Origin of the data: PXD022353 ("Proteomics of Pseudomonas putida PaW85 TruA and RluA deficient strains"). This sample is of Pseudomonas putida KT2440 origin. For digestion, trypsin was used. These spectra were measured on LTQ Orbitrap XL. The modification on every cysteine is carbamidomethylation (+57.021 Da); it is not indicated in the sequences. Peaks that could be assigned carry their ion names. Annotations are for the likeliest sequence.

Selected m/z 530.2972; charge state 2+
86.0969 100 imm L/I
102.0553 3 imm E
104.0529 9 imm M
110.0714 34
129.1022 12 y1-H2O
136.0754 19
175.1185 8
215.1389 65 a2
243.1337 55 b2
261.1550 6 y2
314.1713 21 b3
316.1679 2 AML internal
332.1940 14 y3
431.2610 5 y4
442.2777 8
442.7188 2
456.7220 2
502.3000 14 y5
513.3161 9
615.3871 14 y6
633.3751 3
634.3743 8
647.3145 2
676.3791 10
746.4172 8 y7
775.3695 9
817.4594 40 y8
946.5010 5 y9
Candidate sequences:
1) LEAMLAVANK [99%]
Molecular formula: C46H82N12O14S
Matched intensity: 76%
Bonds covered: 8 of 9
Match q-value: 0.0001
Measured neutral mass: 1058.580 Da